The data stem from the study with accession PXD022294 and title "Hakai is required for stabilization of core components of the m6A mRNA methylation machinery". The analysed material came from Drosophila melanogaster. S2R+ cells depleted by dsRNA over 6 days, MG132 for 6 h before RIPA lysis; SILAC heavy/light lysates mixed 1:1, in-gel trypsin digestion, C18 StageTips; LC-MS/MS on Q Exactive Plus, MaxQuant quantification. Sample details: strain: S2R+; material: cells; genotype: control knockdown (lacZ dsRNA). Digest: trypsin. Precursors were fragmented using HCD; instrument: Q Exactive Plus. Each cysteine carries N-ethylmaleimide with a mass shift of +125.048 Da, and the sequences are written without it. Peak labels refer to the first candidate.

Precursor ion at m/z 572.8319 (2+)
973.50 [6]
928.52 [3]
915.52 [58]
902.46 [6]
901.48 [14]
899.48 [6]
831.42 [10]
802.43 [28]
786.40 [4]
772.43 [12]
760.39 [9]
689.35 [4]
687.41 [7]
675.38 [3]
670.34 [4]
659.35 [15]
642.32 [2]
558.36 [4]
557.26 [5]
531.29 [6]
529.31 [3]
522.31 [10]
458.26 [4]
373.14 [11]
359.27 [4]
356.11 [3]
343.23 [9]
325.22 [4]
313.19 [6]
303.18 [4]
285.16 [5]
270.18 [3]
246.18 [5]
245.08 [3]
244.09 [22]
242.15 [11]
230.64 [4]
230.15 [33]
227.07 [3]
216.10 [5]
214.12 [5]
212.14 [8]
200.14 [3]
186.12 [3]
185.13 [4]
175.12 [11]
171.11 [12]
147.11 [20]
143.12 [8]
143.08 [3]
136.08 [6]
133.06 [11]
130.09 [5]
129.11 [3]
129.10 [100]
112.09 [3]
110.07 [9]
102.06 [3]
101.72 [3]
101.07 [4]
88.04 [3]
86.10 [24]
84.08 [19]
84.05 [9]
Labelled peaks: 147.11 = y(1); 246.18 = y(2); 359.27 = y(3); 558.36 = y(5); 687.41 = y(6); 802.43 = y(7); 915.52 = y(8); 522.31 = y(9)^2; 230.15 = b(2); 343.23 = b(3); 458.26 = b(4); 786.40 = b(7); 899.48 = b(8); 129.10 = y(1)-18; 130.09 = y(1)-17; 212.14 = b(2)-18; 325.22 = b(3)-18; 313.19 = int AQI; 84.05 = imm E-18; 84.08 = imm K-17; 86.10 = imm L/I; 88.04 = imm D; 101.07 = imm Q; 102.06 = imm E
Leading candidate: TKLDEAQIVK (99%)
PTMs: none; Elemental formula: C50H89N13O17; Mass error: -0.6 ppm; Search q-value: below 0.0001; Protein's organism: Drosophila melanogaster; Measured neutral mass: 1143.649 Da; Residues whose order the peaks leave open: A6-Q7